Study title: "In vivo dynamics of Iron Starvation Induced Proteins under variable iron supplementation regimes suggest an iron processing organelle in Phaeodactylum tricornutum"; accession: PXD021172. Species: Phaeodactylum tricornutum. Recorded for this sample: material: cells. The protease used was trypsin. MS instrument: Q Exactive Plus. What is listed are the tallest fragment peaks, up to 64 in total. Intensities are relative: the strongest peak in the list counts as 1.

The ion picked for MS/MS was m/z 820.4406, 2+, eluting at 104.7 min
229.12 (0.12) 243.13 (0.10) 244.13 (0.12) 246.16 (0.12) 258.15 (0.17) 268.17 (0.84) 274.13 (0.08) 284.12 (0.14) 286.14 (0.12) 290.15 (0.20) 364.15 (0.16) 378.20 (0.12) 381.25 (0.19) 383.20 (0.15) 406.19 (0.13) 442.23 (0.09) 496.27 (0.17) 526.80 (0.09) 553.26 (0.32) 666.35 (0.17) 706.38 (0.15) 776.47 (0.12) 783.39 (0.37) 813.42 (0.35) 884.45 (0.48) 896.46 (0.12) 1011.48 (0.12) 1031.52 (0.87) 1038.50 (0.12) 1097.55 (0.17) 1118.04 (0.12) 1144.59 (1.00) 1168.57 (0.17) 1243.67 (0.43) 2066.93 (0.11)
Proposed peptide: IDPAVLFAFLFGSDK, near certain
PTMs: none
Formula: C80H118N16O21
Theoretical neutral mass: 1638.8657 Da
Precursor error: +0.5 ppm
Bond coverage: 9 of 14
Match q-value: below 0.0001
Protein match: J domain-containing protein (PTTT1_LOCUS41896, A0A8J9TJS1)
Residues: 84-98
Species: Phaeodactylum tricornutum
Neutral mass: 1638.867 Da
Peak identities: 406.19 y4 | 553.26 y5 | 666.35 y6 | 813.42 y7 | 884.45 y8 | 1031.52 y9 | 1144.59 y10 | 1243.67 y11 | 706.38 y13 2+ | 229.12 b2 | 496.27 b5 | 244.13 y2-H2O | 268.17 internal-PAV | 284.12 internal-DPA | 381.25 internal-PAVL | 383.20 internal-DPAV